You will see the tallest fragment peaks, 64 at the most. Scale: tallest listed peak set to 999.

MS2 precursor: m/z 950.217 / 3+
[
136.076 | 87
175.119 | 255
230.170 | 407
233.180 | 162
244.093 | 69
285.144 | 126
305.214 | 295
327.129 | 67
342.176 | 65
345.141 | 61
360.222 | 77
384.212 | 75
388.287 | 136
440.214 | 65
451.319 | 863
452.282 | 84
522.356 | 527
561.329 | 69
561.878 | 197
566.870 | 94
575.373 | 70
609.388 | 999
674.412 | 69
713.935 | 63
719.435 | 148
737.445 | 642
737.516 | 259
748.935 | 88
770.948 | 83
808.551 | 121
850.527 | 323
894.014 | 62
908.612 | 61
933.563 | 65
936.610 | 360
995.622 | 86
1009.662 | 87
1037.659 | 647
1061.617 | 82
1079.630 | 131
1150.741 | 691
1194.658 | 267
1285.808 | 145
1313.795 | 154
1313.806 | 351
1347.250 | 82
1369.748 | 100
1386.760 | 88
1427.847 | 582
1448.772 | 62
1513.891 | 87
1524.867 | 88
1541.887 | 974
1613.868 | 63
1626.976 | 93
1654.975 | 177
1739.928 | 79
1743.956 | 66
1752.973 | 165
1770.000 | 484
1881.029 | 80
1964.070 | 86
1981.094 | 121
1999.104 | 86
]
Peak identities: 451.319 [y1], 522.356 [y2], 609.388 [y3], 737.445 [y4], 850.527 [y5], 1079.630 [y7], 1194.658 [y8], 737.516 [b1], 808.551 [b2], 936.610 [b3], 1037.659 [b4], 1150.741 [b5], 1313.806 [b6], 1427.847 [b7], 1541.887 [b8], 1654.975 [b9], 1770.000 [b10], 1999.104 [b12], 719.435 [y4-H2O], 360.222 [y4-H2O++], 933.563 [y6-H2O], 1061.617 [y7-H2O], 566.870 [b5-H2O++], 1524.867 [b8-NH3], 1752.973 [b10-NH3], 1881.029 [b11-NH3], 1981.094 [b12-H2O], 908.612 [a3], 1009.662 [a4], 1285.808 [a6], 1513.891 [a8], 1626.976 [a9], 244.093 [int(DQ)], 327.129 [int(DQT-H2O)], 342.176 [int(NNI)], 345.141 [int(DQT)], 136.076 [Imm-Y], 305.214 [intact tag]
Candidate peptides: {"(tmtpro)-K(tmtpro)AQTLYNNIDQTIQSAK(tmtpro)": 0.99}
Modifications: a TMTpro tag on the N-terminus, a TMTpro tag on K1 and a TMTpro tag on K17 | Explained intensity: 79% | Bond coverage: 15 of 16 | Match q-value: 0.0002 | Protein: Laminin subunit alpha-3 (Lama3, Q61789) | Position in protein: 1912-1928 | Protein's organism: Mus musculus | Observed mass: 2847.629 Da

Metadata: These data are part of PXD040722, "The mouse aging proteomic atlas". Source species: Mus musculus. Conditions of this sample: strain: C57BL/6J; genotype: wild type; mixed in run: ages 6, 15, 24 and 30 months. The digesting enzyme was trypsin. Acquisition instrument: Orbitrap Fusion Lumos.